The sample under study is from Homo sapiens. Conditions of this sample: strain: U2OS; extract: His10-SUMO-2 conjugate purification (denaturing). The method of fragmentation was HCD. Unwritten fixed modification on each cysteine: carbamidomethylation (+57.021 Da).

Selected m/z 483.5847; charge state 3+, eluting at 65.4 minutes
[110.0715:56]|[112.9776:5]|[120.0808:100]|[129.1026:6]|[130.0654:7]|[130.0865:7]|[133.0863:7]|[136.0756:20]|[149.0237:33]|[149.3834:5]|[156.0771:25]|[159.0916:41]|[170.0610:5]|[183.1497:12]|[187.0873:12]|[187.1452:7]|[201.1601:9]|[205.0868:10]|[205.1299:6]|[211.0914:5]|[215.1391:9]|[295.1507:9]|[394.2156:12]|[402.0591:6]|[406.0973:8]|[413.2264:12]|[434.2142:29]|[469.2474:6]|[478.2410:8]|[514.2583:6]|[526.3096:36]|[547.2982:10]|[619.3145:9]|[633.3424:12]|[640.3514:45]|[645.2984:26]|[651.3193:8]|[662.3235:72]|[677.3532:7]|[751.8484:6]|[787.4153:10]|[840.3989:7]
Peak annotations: 156.0771 is y1 +H, 413.2264 is y3 +RT, 526.3096 is y4 +L, 640.3514 is y5 +N, 787.4153 is y6 +F, 394.2156 is y6++, 434.2142 is b3 +(carb)-RFS, 547.2982 is b4 +L, 662.3235 is b5 +D, 645.2984 is b5-NH3, 110.0715 is immonium H, 120.0808 is immonium F
Proposed sequence: (carb)-RFSLDFNLRTH (prob. 99%)
PTMs: carbamylation on the N-terminus | Calculated mass: 1447.7320 Da | Intensity explained: 59% | Backbone bonds with an ion: 7 of 10 | Precursor neutral mass: 1447.732 Da